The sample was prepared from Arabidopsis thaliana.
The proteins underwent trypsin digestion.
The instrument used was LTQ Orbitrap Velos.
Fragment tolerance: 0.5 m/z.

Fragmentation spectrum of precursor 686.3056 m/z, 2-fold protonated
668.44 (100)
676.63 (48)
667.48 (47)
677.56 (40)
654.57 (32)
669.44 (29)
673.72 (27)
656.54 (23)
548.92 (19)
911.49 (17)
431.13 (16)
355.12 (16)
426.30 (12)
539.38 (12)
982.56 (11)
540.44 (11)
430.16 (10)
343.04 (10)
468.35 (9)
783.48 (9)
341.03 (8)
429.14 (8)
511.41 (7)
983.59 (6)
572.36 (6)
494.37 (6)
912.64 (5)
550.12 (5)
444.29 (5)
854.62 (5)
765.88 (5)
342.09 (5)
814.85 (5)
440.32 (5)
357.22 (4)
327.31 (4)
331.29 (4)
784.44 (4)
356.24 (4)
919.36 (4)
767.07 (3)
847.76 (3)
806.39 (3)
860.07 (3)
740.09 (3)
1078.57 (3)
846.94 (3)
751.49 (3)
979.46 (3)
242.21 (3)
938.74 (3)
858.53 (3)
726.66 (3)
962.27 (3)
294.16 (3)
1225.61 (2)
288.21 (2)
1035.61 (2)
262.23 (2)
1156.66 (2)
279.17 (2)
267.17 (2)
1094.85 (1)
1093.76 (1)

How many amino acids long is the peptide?
The peptide has 13 residues.

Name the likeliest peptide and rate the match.
#1 M[Oxidation]GGQAGADQFVM[Oxidation]K | 99%

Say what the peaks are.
[(668.44, "y5"), (669.44, "y5 iso1"), (911.49, "y8"), (982.56, "y9"), (783.48, "y6"), (983.59, "y9 iso1"), (572.36, "b7-NH3"), (912.64, "y8 iso1"), (444.29, "b5-NH3"), (854.62, "y7"), (784.44, "y6 iso1"), (1078.57, "b11"), (979.46, "b10"), (294.16, "y2"), (1225.61, "b12"), (262.23, "b3")]